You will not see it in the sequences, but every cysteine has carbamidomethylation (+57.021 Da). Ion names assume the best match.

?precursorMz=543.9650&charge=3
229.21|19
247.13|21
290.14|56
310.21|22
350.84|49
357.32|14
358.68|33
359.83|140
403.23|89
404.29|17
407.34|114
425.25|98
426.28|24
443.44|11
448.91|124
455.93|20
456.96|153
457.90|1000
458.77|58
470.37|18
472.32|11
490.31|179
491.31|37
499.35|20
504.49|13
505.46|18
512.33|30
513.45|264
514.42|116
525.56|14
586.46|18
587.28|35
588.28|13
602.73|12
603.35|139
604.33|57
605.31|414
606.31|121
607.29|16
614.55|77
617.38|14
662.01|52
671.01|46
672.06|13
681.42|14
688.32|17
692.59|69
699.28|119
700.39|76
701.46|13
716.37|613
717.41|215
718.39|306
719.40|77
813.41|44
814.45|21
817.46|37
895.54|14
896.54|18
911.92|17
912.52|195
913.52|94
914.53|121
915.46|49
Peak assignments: y2 +DR 290.14 | y3 +L 403.23 | y4 +S 490.31 | y5 +D 605.31 | y6 +I 718.39 | y6²⁺ 359.83 | y7 +V 817.46 | y8 +P 914.53 | y8²⁺ 457.90 | y12²⁺ 692.59 | b2 +FV 247.13 | b5 +NEL 603.35 | b6 +L 716.37 | b7 +P 813.41 | b7²⁺ 407.34 | b8 +V 912.52 | b8²⁺ 456.96 | b9²⁺ +I 513.45 | b11²⁺ +DS 614.55 | b12²⁺ +L 671.01 | y5-H2O 587.28 | y8-H2O²⁺ 448.91 | b12-H2O²⁺ 662.01 | y3+i 404.29 | y4+i 491.31 | y5-H2O+i 588.28 | b5+i 604.33 | y5+i 606.31 | b6+i 717.41 | b7+i 814.45 | b8+i 913.52 | y8+i 915.46
Best hit: FVNELLPVIDSLDR (almost certain)
Formula: C74H120N18O23
Calculated monoisotopic mass: 1628.8774 Da
Error: -2.6 ppm
Bonds covered: 9 of 13
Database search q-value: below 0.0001
Precursor neutral mass: 1628.873 Da

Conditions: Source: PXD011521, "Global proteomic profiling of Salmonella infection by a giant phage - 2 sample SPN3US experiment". Protein cleavage by trypsin. Instrument for these spectra: LTQ Orbitrap Velos. Fragments were measured at unit resolution, so match them within 0.5 m/z.